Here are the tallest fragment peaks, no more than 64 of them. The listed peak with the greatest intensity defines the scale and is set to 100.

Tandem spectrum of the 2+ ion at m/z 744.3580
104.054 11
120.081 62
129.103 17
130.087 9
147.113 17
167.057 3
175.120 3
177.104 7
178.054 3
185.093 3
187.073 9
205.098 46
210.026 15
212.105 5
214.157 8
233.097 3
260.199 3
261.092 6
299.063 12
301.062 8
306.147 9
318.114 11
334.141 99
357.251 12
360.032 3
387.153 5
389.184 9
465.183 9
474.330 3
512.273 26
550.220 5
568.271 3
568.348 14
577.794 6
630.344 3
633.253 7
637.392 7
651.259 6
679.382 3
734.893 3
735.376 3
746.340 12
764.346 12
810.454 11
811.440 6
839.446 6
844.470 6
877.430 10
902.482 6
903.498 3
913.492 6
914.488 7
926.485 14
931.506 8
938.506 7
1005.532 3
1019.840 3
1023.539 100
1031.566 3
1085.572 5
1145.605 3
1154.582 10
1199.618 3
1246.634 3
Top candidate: FGEMPSSDYTLIK - about even / FGEMPSSDYTLLK - about even
These differ only by I and L, which have the same mass.
Measured neutral mass: 1486.701 Da
Fragment annotation, assuming the first:
| m/z | ion |
|---|---|
| 1023.539 | y9 |
| 334.141 | b3 |
| 120.081 | F immonium |
| 205.098 | b2 |
| 512.273 | y9^2 |
| 147.113 | y1 |
| 129.103 | y1-H2O |
| 926.485 | y8 |
| 104.054 | M immonium |
| 318.114 | internal GEM |
| 1154.582 | y10 |
| 465.183 | b4 |
| 306.147 | a3 |
| 130.087 | y1-NH3 |
| 187.073 | internal GE |
| 637.392 | y5 |
| 177.104 | a2 |
| 577.794 | y10^2 |
| 839.446 | y7 |
| 261.092 | internal EM |
| 550.220 | internal PSSDY |
| 387.153 | internal PSSD |
| 260.199 | y2 |
| 185.093 | internal PS |
| 474.330 | y4 |
| 233.097 | internal EM-CO |
| 1005.532 | y9-H2O |
Looks chimeric with: KGTELTLTSVNFQNQPNPIK (3+, m/z 743.74): y3 357.251, y5 568.348, b6 630.344, y7 810.454, b9 931.506, y8 938.506, y9 1085.572, y10 1199.618

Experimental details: The protein sample was treated with trypsin for digestion. The peptides were measured on Q Exactive.